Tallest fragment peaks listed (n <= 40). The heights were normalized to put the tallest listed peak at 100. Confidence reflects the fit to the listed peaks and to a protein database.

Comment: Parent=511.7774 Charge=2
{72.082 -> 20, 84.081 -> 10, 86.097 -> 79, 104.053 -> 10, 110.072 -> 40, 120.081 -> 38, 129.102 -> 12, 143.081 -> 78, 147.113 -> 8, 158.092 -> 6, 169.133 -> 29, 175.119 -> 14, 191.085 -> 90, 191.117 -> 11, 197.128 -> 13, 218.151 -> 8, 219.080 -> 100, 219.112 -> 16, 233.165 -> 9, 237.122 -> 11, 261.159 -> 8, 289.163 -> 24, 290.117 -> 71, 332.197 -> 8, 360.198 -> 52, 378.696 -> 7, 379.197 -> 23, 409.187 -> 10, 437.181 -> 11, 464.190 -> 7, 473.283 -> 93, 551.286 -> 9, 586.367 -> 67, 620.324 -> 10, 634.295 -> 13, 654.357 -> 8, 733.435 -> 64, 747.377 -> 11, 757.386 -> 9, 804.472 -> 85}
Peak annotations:
  175.12 y1
  289.16 y3
  360.20 y4
  473.28 y5
  586.37 y6
  733.44 y7
  804.47 y8
  219.08 b2
  290.12 b3
  437.18 b4
  158.09 y1-NH3
  191.09 a2
  409.19 a4
  191.12 int(AF-CO)
  219.11 int(AF)
  233.17 int(FI-CO)
  261.16 int(FI)
  332.20 int(AFI)
  86.10 imm L/I
  104.05 imm M
  120.08 imm F
Proposed peptide: SMAFILAGGR (confidence 0.99)
Modifications: none | Formula: C45H75N13O12S | Theoretical neutral mass: 1021.5379 Da | Backbone bonds with an ion: 7 of 9 | Protein's organism: Paracoccus denitrificans

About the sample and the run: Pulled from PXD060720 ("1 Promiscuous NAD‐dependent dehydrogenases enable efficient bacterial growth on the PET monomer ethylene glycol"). Taxonomy: Paracoccus denitrificans SD1. Sample conditions: material: cells. Protease for the digest: trypsin. Peptides were fragmented with HCD and the spectra were recorded on Orbitrap Exploris 480.